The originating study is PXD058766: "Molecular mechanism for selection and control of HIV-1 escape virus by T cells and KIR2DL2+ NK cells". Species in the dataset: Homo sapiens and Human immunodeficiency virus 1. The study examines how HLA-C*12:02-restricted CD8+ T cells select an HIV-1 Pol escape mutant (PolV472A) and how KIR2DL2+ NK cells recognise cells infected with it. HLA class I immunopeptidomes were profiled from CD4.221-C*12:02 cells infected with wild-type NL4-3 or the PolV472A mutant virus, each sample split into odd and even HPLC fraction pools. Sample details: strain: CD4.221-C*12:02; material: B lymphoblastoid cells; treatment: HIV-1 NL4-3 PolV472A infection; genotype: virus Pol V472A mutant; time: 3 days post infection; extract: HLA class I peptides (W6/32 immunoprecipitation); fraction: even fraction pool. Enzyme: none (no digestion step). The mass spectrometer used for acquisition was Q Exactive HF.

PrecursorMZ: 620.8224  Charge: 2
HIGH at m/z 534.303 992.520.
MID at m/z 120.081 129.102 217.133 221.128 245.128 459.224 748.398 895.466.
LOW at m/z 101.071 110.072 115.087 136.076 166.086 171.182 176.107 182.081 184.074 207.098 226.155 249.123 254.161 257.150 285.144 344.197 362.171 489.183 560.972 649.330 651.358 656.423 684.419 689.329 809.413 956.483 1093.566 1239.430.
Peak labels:
imm. F	120.08
imm. Y	136.08
y1	182.08
PF-28 internal	217.13
a2	221.13
PF internal	245.13
b2	249.12
PR internal	254.16
PFV internal	344.20
FVD internal	362.17
PFVD internal	459.22
y4	534.30
y5	649.33
b6-18	689.33
y6	748.40
y7	895.47
y8	992.52
y9	1093.57
Proposed sequence: FTPFVDPRVY [0.99]
Theoretical neutral mass: 1239.6288 Da
Mass error: +1.2 ppm
Matched intensity: 84%
Source protein: TRAF2 and NCK-interacting protein kinase (TNIK, Q9UKE5)
Species: Homo sapiens
Neutral mass: 1239.630 Da
Residues whose order the peaks leave open: P7-V9